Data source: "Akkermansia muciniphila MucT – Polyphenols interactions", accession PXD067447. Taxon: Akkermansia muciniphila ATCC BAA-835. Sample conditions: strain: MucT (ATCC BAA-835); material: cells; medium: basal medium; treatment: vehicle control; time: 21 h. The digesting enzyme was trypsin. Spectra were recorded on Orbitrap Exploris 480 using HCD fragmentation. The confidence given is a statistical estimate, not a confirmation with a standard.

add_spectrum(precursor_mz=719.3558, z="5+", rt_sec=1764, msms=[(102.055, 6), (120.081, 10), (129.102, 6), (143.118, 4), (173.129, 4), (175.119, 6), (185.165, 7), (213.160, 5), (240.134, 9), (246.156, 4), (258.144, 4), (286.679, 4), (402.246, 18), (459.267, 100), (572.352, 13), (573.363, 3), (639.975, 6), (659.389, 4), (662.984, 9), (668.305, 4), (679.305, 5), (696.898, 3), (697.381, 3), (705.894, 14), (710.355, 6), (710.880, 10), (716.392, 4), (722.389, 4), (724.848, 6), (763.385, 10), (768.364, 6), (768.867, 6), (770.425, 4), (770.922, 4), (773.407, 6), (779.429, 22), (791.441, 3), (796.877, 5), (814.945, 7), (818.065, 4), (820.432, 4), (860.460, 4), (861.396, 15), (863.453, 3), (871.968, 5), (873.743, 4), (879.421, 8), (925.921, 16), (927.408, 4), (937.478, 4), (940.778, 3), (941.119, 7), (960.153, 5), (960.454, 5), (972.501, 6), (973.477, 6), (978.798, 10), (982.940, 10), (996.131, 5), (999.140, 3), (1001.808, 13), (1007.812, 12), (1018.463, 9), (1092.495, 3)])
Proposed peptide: GSIMGDKTRMEELSGEENAFIRPSPSGGSLGGVAR - high, 99%
Modifications: none; Molecular formula: C149H246N46O53S2; Theoretical neutral mass: 3591.7410 Da; Explained intensity: 71%; Bonds covered: 20 of 34; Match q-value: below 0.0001; Protein: LAO/AO transport system ATPase (Amuc_2020, B2UP59); Species: Akkermansia muciniphila; Precursor neutral mass: 3591.743 Da; Order not fixed by the main ion series: G1-I3, M4-E12, I21-R22, P23-S24, G32-V33
Explained peaks:
102.055	Imm-E
120.081	Imm-F
175.119	y1
240.134	b3-H2O
246.156	y2
258.144	b3
286.679	y6^2
402.246	y4
459.267	y5
572.352	y6
659.389	y7
668.305	b12^2
679.305	b19^3
696.898	y15-H2O^2
697.381	y15-NH3^2
705.894	y15^2
724.848	b13^2
768.364	b14^2
768.867	b14^2 iso1
770.425	y16-H2O^2
770.922	y16-NH3^2
779.429	y16^2
796.877	b15^2
814.945	y17^2
818.065	b22^3
860.460	y10
861.396	b16^2
863.453	y18-NH3^2
871.968	y18^2
879.421	b24^3
925.921	b17^2
940.778	b26^3
941.119	b26^3 iso1
978.798	b28^3
982.940	b18^2
1007.812	b29^3
1018.463	b19^2